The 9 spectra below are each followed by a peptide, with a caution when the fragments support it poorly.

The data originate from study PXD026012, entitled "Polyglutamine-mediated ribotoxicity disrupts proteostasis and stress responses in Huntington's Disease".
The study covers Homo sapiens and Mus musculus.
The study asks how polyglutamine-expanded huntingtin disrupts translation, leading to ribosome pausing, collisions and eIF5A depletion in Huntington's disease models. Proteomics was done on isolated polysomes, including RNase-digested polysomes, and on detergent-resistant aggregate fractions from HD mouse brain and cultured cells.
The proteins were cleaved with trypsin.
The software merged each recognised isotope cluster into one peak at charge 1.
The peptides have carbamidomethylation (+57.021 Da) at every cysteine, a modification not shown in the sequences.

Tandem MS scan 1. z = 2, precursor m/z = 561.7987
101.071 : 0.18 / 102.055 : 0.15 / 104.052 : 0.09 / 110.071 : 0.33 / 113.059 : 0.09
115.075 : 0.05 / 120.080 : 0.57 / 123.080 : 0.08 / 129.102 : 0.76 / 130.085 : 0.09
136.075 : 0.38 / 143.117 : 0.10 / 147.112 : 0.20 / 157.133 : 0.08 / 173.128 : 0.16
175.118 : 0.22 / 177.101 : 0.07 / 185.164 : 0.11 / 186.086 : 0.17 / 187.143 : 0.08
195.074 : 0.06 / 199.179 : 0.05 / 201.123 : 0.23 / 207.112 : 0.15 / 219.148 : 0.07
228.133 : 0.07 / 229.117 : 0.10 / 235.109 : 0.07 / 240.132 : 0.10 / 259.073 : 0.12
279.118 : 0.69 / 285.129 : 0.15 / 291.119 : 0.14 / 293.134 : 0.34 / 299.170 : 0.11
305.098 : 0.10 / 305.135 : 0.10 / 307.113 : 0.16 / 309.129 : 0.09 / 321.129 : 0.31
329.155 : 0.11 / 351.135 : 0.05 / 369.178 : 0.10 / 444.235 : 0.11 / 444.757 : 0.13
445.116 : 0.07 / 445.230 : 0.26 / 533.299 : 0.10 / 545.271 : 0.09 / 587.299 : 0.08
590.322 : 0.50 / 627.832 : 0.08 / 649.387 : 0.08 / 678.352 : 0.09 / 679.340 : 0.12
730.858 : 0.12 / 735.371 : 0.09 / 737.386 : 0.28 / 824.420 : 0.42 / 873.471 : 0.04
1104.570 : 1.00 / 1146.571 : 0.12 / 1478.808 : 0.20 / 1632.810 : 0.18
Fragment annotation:
m/z 101.07: a1
m/z 120.08: immonium F
m/z 175.12: y1
m/z 186.09: b2
m/z 299.17: b3
m/z 369.18: b4-NH3
m/z 533.30: y5
m/z 590.32: y6
m/z 737.39: y7
m/z 824.42: y8
Best hit: QGLSFGSLASR
P(correct): 99%

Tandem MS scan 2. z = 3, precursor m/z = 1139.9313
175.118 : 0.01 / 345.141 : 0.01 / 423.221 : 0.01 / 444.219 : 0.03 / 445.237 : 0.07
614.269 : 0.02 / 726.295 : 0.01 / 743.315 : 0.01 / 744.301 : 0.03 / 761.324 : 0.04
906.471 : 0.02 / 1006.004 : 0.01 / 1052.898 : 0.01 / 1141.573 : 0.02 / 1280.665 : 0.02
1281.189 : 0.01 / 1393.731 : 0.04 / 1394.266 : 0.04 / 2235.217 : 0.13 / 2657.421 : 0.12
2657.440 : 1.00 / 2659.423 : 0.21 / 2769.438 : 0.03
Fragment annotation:
m/z 175.12: y1
m/z 345.14: b3
m/z 423.22: int. PPEV
m/z 614.27: b6-H2O
m/z 743.32: b7-H2O
m/z 744.30: b7-NH3
m/z 761.32: b7
m/z 1393.73: y25^2+
m/z 2235.22: y20
m/z 2657.44: y24
m/z 2769.44: y25-NH3
Best hit: TENSSLEPPEVPSPILQNEAALEVLQESIKR
P(correct): 60%

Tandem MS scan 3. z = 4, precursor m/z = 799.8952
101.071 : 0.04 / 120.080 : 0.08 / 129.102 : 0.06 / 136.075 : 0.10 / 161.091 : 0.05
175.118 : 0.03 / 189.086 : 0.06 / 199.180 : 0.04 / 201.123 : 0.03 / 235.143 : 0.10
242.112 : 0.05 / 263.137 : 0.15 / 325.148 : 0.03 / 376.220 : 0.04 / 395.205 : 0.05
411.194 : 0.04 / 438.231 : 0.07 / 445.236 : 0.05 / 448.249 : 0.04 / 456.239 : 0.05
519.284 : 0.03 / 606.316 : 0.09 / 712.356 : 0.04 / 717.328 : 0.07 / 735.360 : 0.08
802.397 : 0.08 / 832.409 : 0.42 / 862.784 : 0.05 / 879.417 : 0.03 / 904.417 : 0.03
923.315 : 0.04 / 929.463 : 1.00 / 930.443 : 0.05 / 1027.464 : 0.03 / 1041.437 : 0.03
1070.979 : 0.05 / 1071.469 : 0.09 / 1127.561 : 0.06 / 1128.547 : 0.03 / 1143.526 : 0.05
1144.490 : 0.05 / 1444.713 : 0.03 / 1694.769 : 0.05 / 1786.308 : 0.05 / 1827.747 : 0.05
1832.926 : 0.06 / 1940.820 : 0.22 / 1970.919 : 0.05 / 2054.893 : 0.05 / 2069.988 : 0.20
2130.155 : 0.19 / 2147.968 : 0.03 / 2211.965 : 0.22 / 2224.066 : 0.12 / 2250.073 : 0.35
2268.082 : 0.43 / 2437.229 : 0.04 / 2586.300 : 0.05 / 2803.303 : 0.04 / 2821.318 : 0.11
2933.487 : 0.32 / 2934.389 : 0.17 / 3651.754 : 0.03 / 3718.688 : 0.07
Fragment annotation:
m/z 120.08: immonium F
m/z 136.08: immonium Y
m/z 175.12: y1
m/z 235.14: a2
m/z 263.14: b2
m/z 376.22: b3
m/z 448.25: y4
m/z 519.28: y5
m/z 606.32: y6
m/z 735.36: y7
m/z 832.41: y8
m/z 929.46: y9
m/z 1127.56: y11
m/z 1970.92: b16
m/z 2069.99: b17
m/z 2250.07: b19-H2O
m/z 2268.08: b19
m/z 2803.30: y25-H2O
m/z 2821.32: y25
m/z 2934.39: y26
Best hit: VYLWEDPNSKLFDHPEVPTPPESASVSR
P(correct): 90%

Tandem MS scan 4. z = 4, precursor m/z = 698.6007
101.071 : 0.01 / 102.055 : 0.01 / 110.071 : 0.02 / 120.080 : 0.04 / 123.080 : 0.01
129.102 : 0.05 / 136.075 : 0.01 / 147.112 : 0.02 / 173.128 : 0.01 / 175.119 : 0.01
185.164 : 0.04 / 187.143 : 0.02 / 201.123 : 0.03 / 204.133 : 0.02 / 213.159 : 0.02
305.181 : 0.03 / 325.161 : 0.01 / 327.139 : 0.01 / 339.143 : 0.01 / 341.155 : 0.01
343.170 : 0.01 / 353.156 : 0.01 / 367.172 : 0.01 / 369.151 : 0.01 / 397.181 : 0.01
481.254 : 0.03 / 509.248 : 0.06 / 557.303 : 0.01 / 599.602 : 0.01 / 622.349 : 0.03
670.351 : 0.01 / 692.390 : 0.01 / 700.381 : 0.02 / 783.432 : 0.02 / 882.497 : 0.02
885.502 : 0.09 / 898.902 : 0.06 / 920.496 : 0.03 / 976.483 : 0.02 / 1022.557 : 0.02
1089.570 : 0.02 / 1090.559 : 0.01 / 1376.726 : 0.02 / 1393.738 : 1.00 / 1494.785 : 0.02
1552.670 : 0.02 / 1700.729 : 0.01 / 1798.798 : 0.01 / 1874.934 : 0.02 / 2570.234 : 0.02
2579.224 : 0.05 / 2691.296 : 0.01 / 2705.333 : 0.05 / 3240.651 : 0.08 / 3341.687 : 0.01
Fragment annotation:
m/z 101.07: immonium Q
m/z 102.06: immonium E
m/z 120.08: immonium F
m/z 129.10: y1-H2O
m/z 147.11: y1
m/z 185.16: a2
m/z 213.16: b2
m/z 599.60: y14^3+
m/z 700.38: b13^2+
m/z 882.50: b9
m/z 898.90: y14^2+
m/z 1552.67: y12
m/z 2579.22: y22
Best hit: VLDAGKVAQIPFCGEIDCEDWIKK
P(correct): 90%

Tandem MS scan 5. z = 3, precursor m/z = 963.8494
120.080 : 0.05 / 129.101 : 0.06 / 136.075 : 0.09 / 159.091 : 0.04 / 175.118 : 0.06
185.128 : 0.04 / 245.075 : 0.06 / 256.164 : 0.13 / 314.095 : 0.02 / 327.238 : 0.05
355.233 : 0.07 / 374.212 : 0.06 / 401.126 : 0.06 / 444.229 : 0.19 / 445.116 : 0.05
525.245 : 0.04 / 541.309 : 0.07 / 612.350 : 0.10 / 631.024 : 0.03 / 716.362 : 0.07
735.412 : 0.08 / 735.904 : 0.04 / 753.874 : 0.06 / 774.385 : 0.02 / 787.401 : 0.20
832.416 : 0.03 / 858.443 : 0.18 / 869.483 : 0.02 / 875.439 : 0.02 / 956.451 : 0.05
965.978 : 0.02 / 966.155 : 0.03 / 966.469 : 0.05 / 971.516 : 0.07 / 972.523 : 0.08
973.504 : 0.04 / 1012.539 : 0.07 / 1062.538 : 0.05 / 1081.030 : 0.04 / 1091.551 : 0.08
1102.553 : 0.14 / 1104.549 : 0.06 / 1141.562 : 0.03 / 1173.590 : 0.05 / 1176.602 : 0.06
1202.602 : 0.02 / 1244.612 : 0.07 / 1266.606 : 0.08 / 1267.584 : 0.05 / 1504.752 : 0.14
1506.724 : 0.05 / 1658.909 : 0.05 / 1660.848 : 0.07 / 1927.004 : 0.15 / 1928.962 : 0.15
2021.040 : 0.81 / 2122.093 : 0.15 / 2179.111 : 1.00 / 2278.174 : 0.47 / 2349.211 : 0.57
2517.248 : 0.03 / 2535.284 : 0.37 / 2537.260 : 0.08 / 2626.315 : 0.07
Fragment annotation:
m/z 159.09: immonium W
m/z 175.12: y1
m/z 185.13: b2
m/z 256.16: b3
m/z 327.24: a4
m/z 355.23: b4
m/z 541.31: b5
m/z 612.35: b6
m/z 735.41: y15^2+
m/z 869.48: b9
m/z 1660.85: b17-NH3
m/z 1927.00: b20-H2O
m/z 2021.04: y21
m/z 2122.09: y22
m/z 2179.11: y23
m/z 2278.17: y24
m/z 2349.21: y25
m/z 2535.28: y26
Best hit: ALAVWAVGTPGGPQDTRPGLTAQVVSAGGR
P(correct): 90%

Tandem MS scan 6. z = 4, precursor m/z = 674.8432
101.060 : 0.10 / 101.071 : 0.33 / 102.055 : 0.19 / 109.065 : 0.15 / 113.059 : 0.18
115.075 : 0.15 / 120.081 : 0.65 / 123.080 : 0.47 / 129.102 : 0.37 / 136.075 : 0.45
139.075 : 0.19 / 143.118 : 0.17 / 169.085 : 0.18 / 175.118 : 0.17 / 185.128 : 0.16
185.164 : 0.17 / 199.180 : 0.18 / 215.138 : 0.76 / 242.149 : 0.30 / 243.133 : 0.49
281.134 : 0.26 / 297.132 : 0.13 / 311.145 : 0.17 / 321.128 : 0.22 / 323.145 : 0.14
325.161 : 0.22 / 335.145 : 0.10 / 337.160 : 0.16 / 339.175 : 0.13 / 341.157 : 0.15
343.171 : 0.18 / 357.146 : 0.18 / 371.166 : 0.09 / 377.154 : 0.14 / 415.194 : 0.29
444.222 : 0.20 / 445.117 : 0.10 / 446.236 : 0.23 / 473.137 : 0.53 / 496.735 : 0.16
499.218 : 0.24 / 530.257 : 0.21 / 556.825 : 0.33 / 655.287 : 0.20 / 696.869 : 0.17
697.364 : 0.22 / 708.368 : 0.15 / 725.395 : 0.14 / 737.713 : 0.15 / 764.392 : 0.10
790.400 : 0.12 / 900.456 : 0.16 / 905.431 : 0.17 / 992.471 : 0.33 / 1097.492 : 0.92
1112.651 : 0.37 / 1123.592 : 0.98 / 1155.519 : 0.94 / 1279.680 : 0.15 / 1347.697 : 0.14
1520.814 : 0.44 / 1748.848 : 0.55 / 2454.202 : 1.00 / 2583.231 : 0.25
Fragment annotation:
m/z 101.07: immonium Q
m/z 102.06: immonium E
m/z 120.08: immonium F
m/z 136.08: immonium Y
m/z 175.12: y1
m/z 215.14: a2
m/z 243.13: b2
m/z 496.74: y9^2+
m/z 737.71: y19^3+
m/z 790.40: y7
m/z 905.43: y8
m/z 992.47: y9
m/z 1155.52: y10
m/z 2454.20: y22
m/z 2583.23: y23
Best hit: LEGDAALNKLFQQIYSDGSDEVKR
P(correct): 90%

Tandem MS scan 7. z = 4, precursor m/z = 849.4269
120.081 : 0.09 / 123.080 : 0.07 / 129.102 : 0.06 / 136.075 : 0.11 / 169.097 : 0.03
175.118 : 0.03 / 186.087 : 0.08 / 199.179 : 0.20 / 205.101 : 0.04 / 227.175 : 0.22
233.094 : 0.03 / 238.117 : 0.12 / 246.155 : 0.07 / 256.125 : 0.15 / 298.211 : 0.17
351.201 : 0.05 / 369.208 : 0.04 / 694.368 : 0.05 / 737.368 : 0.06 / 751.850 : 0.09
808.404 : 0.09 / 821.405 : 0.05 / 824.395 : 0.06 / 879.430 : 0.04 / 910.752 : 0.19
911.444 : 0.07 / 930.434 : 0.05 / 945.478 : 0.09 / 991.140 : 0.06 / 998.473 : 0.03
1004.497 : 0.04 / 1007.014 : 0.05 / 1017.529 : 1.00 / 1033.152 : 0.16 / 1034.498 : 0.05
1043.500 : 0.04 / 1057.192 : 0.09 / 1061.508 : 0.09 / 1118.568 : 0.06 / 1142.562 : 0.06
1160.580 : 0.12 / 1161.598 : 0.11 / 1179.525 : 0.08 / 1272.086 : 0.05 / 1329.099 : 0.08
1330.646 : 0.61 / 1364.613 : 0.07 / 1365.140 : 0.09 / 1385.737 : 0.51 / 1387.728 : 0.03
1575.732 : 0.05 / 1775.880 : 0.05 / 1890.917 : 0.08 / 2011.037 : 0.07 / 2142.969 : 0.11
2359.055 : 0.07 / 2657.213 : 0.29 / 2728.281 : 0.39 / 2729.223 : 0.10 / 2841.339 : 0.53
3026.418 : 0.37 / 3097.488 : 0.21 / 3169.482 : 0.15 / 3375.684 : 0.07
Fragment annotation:
m/z 120.08: immonium F
m/z 136.08: immonium Y
m/z 175.12: y1
m/z 186.09: int. GQ
m/z 199.18: a2
m/z 227.18: b2
m/z 298.21: b3
m/z 751.85: y12^2+
m/z 824.40: y21^3+
m/z 998.47: y17^2+
m/z 1033.15: y28^3+
m/z 1118.57: y8
m/z 1179.53: y20^2+
m/z 1329.10: y23^2+
m/z 1330.65: y10
m/z 1364.61: y24^2+
m/z 1575.73: y29-H2O^2+
m/z 2142.97: y18
m/z 2657.21: y23
m/z 2728.28: y24
m/z 2841.34: y25
m/z 3026.42: y27
m/z 3097.49: y28
Best hit: LLAAGQLADALSQFHAAVDGDPDNYIAYYRR
P(correct): 90%

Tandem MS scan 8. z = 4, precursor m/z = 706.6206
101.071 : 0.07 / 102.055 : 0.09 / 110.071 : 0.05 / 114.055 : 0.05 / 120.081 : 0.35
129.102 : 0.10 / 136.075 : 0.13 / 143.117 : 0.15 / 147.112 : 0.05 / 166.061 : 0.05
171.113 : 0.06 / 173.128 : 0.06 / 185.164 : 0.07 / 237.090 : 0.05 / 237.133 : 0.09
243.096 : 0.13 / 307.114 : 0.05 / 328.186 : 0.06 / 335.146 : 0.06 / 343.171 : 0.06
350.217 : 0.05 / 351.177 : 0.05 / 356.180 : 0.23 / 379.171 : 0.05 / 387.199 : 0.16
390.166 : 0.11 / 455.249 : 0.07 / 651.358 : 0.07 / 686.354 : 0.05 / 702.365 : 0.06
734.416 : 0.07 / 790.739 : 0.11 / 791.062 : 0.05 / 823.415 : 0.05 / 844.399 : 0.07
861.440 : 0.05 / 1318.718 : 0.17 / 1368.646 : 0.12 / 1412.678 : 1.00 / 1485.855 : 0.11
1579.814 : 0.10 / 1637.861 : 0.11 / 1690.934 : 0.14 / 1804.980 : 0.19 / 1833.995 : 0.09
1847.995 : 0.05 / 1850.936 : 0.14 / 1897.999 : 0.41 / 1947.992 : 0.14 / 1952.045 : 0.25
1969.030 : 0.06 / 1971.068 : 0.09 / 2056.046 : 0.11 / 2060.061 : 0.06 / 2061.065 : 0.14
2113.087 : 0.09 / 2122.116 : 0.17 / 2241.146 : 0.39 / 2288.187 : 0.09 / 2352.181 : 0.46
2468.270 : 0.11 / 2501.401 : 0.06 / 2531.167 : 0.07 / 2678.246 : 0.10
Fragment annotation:
m/z 101.07: immonium Q
m/z 102.06: immonium E
m/z 110.07: immonium H
m/z 114.06: b1
m/z 120.08: immonium F
m/z 243.10: b2
m/z 328.19: a3
m/z 356.18: b3
m/z 455.25: b4
m/z 702.37: precursor-NH3^4+
m/z 1834.00: y17-CH4SO
m/z 1898.00: y17
m/z 1969.03: y18
m/z 2241.15: y21
m/z 2352.18: y22-NH3
m/z 2468.27: y23
Best hit: (ac)-AELVQGQSAPVGM(ox)KAEGFVDALHRVR
P(correct): 90%

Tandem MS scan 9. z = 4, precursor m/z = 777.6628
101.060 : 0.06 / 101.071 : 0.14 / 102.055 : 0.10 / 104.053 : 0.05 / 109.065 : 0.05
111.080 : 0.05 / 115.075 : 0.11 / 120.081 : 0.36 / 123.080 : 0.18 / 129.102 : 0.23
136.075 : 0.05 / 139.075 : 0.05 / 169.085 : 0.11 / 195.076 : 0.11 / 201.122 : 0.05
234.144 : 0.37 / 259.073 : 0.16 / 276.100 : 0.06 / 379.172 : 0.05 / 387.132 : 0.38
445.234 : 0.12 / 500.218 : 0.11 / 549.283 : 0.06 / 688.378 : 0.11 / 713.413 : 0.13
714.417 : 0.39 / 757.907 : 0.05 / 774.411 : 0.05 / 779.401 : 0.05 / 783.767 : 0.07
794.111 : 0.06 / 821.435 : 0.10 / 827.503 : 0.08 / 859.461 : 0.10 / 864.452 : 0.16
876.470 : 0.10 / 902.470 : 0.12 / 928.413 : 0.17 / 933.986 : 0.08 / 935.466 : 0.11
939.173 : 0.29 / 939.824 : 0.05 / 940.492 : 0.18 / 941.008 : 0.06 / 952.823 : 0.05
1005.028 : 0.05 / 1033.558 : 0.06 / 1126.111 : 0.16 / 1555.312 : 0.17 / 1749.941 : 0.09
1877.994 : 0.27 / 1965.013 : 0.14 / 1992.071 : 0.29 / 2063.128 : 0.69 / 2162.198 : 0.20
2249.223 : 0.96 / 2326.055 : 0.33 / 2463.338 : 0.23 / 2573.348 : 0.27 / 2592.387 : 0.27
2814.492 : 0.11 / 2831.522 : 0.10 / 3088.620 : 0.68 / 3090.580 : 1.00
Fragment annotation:
m/z 101.07: a1
m/z 102.06: immonium E
m/z 104.05: immonium M
m/z 109.07: y2-NH3^2+
m/z 120.08: immonium F
m/z 129.10: y1-H2O
m/z 201.12: int. SI
m/z 234.14: y2
m/z 259.07: b2-NH3
m/z 276.10: b2
m/z 387.13: b3-NH3
m/z 445.23: y4-NH3
m/z 500.22: b4-NH3
m/z 549.28: y5
m/z 688.38: y18^3+
m/z 821.44: y22^3+
m/z 864.45: y23^3+
m/z 928.41: b8-H2O
m/z 1749.94: y15
m/z 1992.07: y17
m/z 2063.13: y18
m/z 2162.20: y19
m/z 2249.22: y20
m/z 2573.35: y23-H2O
m/z 2814.49: y25-H2O
Best hit: QM(ox)QLENVSVALEFLDRESIKLVSIDSK
P(correct): 90%